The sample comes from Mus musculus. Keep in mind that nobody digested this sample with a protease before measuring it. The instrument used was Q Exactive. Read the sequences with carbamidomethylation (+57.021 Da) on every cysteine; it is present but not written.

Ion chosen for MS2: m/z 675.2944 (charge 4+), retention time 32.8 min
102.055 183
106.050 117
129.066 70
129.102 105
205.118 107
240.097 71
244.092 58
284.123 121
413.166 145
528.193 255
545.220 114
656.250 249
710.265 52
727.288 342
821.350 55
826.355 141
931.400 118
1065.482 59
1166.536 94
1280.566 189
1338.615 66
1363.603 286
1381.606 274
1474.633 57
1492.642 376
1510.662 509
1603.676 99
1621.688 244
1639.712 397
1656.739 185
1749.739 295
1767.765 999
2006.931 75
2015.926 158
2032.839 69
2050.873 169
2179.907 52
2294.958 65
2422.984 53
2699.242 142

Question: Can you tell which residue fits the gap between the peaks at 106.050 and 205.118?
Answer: With a residue mass of 99.068, valine (V) matches the gap of 99.068.

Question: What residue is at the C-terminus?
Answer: Serine (S)

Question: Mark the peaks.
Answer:
y1 +S	106.050
y2 +V	205.118
y9	931.400
b9	1065.482
b10 +T	1166.536
b11 +N	1280.566
b12 +T	1381.606
b13 +E	1510.662
b14 +E	1639.712
b15 +Q	1767.765
b18 +PGE	2050.873
b19 +E	2179.907
b20 +D	2294.958
b21 +Q	2422.984
b12-H2O	1363.603
b13-H2O	1492.642
b14-H2O	1621.688
b15-H2O	1749.739
b18-H2O	2032.839
internal-DQ	244.092
internal-PGE	284.123
internal-PGEE	413.166
internal-PGEED	528.193
internal-PGEEDQ	656.250
E immonium	102.055

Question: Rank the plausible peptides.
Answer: DPIHKTDEETNTEEQPGEEDQAVS [confident]

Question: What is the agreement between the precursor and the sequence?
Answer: Against the calculated m/z of 675.2954, the error is -1.5 ppm.